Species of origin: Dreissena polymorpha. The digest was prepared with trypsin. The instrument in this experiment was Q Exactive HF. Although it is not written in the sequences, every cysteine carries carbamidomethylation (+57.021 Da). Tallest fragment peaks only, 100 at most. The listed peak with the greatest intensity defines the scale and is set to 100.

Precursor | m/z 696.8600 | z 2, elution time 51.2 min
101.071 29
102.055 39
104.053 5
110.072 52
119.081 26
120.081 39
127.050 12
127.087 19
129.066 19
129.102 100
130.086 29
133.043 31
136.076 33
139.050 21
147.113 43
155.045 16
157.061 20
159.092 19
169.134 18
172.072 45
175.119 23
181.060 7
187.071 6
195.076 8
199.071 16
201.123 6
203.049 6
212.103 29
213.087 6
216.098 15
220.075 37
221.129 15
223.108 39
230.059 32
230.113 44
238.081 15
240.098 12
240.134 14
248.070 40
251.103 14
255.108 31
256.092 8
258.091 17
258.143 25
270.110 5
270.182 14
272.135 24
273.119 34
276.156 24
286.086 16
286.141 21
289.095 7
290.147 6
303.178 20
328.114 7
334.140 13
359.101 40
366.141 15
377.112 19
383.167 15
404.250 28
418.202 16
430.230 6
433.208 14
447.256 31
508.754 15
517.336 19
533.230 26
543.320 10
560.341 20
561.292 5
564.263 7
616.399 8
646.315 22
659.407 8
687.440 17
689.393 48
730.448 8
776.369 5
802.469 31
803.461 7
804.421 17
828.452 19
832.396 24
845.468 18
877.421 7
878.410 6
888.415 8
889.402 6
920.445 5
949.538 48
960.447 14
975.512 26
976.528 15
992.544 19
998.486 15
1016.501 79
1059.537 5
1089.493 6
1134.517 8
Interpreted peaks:
- 147.11: y1
- 276.16: y2
- 447.26: y3
- 560.34: y4
- 659.41: y5
- 730.45: y6
- 845.47: y7
- 992.54: y8
- 172.07: b2
- 273.12: b3
- 129.10: y1-H2O
- 130.09: y1-NH3
- 258.14: y2-H2O
- 430.23: y3-NH3
- 543.32: y4-NH3
- 828.45: y7-NH3
- 975.51: y8-NH3
- 155.05: b2-NH3
- 255.11: b3-H2O
- 256.09: b3-NH3
- 383.17: b4-H2O
- 286.14: internal-DAV
- 334.14: internal-FDA
- 433.21: internal-FDAV
- 101.07: imm. Q
- 102.06: imm. E
- 120.08: imm. F
Possible identities:
#1 GNTQFDAVIK(carb)EK (confidence 90%)
Elemental formula: C60H97N17O21
Theoretical neutral mass: 1391.7045 Da
Mass error: +0.7 ppm
From protein: Uncharacterized protein (DPMN_031324, A0A9D4RH80)
Species: Dreissena polymorpha